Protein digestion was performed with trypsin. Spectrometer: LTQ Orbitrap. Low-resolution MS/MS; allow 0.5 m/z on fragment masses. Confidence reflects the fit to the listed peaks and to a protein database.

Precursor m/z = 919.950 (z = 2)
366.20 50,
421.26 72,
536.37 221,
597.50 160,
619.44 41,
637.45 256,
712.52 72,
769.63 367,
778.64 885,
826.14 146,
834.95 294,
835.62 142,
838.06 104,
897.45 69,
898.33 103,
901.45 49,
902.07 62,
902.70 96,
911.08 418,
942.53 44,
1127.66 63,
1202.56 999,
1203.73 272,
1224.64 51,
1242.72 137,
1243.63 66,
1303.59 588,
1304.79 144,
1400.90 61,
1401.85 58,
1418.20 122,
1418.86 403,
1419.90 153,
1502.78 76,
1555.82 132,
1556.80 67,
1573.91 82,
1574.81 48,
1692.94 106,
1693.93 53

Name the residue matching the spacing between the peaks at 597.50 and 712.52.
Observed difference: 115.02. Matching residue: aspartate (D). Residue mass: 115.03.

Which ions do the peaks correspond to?
y(5) (597.50); y(6) +D (712.52); y(8) +TE (942.53); y(10) +PY (1202.56); y(11) +T (1303.59); y(12) +D (1418.86); y(13) +H (1555.82); y(13)^2+ (778.64); b(4) (421.26); b(5) +D (536.37); b(6) +T (637.45); b(8) +PY (897.45); b(10) +TE (1127.66); b(11) +D (1242.72); b(13) +ME (1502.78); b(14) +A (1573.91); y(12)-H2O (1400.90); y(13)-H2O^2+ (769.63); y(14)-H2O^2+ (826.14); b(6)-H2O (619.44); b(11)-H2O (1224.64); y(14)^2+ or b(15)-H2O^2+ (834.95); precursor-H2O^2+ (911.08); y(10) isotope (1203.73); b(11) isotope (1243.63); y(11) isotope (1304.79); y(12) isotope (1419.90); y(13) isotope (1556.80); b(14) isotope (1574.81)

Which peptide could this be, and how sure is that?
AVIHDTPYTEDMEALK(+6) - 99%

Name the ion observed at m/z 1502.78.
m/z 1502.78 = b(13); the first 13 residues (AVIHDTPYTEDME), charge 1+.

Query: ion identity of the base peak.
m/z 1202.56 is labelled y(10), which refers to the last 10 residues (PYTEDMEALK), charge 1+.

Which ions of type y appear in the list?
y5, y6, y8, y10, y11, y12 and y13.